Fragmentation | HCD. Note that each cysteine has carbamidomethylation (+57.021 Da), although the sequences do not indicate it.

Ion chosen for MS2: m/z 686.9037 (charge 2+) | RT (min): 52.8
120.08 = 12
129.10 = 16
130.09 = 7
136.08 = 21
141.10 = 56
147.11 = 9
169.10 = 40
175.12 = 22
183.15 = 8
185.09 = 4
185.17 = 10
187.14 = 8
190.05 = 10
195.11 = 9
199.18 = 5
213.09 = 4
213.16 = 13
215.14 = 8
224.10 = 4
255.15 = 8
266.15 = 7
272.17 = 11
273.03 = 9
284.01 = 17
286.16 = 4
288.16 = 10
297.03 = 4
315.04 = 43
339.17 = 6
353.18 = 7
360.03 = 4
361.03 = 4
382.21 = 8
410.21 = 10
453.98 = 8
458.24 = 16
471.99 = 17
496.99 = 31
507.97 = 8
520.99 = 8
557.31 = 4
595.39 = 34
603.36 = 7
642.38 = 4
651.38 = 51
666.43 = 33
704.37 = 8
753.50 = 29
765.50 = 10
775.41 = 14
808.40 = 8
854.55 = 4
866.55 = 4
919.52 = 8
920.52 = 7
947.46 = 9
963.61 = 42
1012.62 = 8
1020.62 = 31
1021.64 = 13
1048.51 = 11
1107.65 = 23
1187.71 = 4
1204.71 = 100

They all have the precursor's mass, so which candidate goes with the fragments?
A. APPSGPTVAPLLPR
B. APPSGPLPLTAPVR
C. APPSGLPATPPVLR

A (APPSGPTVAPLLPR). Series b and y, matched ions: 15 for A, 11 for B and 10 for C.

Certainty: very high
Marked peaks:
1204.71 y12+
141.10 a2+
651.38 y13++
963.61 y9+
169.10 b2+
595.39 y5+
666.43 y6+
1020.62 y10+
1107.65 y11+
175.12 y1+
272.17 y2+
410.21 b5+
765.50 y7+
195.11 internal-PP
255.15 y2-NH3+
382.21 a5+
353.18 b4+
266.15 b3+
339.17 internal-PPSG
866.55 y8+
185.09 internal-PS
642.38 y13-H2O++